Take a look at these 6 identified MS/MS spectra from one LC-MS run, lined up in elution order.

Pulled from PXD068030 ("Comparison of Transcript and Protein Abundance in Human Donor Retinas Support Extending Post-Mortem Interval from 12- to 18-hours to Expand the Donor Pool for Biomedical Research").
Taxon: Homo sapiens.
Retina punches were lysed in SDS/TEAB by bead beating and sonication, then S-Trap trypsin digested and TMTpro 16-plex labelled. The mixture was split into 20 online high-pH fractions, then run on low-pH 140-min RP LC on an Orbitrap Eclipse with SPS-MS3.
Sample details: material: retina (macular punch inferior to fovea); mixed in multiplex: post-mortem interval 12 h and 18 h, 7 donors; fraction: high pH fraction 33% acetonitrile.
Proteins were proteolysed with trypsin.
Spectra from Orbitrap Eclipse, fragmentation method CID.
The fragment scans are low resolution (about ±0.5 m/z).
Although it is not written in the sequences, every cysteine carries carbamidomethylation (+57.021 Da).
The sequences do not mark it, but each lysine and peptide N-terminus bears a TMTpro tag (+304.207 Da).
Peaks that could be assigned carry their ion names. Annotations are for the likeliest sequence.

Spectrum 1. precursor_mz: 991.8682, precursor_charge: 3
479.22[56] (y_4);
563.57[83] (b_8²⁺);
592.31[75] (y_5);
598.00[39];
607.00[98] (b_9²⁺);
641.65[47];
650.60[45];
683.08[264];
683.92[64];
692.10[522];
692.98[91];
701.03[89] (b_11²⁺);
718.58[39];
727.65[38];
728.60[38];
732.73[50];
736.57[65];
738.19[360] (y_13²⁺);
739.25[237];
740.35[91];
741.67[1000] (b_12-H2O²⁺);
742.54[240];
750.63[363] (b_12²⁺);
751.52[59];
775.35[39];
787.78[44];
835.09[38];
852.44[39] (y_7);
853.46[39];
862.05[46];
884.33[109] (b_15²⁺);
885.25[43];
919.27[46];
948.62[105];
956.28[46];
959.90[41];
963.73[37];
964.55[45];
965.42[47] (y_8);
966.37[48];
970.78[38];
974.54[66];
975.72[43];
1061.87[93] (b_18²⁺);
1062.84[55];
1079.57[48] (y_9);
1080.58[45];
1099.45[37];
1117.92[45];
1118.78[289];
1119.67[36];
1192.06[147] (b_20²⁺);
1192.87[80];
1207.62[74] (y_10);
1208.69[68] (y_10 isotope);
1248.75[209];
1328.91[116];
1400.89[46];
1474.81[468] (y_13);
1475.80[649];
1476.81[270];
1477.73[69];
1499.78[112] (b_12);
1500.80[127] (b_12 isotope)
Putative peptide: HLVTGQNASSTVPAVQNLLFLCGSR
Confidence: 99%

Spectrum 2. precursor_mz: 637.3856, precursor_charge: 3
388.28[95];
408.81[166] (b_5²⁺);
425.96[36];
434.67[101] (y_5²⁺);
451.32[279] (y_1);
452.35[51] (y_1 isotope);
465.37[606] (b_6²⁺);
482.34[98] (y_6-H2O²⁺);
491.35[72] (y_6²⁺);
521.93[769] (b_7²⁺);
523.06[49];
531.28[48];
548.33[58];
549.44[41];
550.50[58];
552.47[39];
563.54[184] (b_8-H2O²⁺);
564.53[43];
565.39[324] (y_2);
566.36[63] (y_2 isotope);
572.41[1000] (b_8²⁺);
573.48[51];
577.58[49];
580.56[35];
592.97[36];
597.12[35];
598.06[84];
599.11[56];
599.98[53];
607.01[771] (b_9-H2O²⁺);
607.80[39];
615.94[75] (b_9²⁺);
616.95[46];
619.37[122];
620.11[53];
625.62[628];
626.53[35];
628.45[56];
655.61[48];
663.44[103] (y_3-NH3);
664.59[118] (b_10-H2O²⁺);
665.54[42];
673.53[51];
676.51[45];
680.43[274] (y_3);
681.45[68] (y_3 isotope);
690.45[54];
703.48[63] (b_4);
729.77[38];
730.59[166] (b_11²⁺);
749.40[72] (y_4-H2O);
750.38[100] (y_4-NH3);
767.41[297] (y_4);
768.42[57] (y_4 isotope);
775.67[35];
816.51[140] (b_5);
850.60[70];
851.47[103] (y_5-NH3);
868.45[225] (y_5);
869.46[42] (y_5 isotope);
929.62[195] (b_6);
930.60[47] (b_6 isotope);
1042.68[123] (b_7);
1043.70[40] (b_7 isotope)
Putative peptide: GIVELLLTSDNK
Confidence: 99%

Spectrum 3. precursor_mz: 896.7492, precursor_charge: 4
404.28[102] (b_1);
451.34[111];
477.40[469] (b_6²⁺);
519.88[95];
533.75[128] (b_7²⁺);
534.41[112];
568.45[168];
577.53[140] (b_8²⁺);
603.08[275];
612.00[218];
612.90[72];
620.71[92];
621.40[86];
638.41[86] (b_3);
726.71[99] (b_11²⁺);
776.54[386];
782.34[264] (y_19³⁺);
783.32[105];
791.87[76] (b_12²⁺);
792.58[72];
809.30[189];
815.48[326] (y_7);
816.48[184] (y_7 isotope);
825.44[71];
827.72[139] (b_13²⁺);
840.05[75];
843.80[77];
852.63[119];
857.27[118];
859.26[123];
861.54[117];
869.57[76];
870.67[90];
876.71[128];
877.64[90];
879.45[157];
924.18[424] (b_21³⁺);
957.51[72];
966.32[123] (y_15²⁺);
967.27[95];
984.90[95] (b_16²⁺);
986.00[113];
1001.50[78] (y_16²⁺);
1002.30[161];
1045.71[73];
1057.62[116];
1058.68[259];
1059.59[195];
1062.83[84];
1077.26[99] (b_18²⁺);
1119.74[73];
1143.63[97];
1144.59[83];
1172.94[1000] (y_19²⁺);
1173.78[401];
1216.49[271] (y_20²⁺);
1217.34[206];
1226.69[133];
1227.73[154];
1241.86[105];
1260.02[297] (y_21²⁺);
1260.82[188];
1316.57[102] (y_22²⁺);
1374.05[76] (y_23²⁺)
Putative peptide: VPHSLDLSSPNMANTVNAALKPLETLSR
Confidence: 90%

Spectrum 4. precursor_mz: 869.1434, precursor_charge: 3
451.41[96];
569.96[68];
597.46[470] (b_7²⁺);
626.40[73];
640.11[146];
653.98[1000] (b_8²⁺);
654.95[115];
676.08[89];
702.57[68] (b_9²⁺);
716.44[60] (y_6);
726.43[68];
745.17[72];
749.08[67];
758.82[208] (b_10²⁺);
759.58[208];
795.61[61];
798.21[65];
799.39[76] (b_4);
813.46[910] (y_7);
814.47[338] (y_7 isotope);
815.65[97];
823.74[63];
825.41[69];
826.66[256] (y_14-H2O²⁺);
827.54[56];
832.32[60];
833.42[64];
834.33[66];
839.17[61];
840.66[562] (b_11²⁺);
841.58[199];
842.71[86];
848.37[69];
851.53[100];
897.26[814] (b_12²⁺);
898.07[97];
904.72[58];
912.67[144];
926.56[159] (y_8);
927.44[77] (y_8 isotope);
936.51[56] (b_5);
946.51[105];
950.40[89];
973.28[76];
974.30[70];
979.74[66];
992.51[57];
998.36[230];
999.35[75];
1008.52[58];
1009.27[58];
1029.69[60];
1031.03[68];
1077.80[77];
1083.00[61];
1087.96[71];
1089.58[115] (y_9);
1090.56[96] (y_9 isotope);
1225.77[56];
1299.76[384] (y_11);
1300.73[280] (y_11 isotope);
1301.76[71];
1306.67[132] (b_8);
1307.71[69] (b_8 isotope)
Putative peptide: EAFFHQELPLYIPPPIFSR
Confidence: 99%

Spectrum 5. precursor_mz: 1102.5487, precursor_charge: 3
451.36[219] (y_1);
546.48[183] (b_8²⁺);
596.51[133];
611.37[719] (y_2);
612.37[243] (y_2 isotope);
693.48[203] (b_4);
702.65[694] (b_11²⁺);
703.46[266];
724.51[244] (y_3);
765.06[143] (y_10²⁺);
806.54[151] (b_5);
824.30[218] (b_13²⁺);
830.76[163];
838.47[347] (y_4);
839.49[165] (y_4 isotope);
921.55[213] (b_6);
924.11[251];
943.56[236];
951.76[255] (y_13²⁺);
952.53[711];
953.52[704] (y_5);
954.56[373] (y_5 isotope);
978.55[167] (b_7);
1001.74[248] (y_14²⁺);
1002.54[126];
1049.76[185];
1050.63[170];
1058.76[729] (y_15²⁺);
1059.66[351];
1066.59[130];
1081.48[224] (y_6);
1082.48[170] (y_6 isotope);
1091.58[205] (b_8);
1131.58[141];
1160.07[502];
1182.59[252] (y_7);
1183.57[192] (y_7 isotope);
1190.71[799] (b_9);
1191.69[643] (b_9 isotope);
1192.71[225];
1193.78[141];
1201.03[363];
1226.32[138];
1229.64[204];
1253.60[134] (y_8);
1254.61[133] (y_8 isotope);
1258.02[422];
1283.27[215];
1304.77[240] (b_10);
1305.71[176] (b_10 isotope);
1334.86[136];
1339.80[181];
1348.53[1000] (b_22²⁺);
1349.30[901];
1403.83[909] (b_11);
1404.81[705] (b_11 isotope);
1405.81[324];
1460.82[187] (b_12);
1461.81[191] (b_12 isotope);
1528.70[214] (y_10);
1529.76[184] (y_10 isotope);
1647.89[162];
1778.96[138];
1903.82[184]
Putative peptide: LSGMLDGLVNVGWMDCATQDNLCK
Confidence: 99%

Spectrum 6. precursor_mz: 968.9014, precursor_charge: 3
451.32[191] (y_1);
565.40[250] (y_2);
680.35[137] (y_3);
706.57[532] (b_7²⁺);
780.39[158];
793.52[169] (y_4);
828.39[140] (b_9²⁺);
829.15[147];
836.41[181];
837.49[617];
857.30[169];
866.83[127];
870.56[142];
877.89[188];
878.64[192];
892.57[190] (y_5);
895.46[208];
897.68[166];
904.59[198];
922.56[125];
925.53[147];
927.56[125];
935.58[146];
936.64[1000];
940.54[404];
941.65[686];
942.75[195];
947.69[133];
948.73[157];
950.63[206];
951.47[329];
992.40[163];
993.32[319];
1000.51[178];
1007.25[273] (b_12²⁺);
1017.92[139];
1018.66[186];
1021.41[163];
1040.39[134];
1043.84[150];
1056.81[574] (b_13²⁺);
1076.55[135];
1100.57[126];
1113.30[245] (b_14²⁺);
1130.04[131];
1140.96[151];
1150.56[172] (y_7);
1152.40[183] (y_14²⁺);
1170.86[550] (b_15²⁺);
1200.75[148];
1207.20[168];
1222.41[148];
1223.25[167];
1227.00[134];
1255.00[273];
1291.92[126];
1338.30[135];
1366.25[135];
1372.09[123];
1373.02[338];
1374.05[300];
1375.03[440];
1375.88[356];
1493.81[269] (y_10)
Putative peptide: ALIEFTKPFVEEVIDNK
Confidence: 99%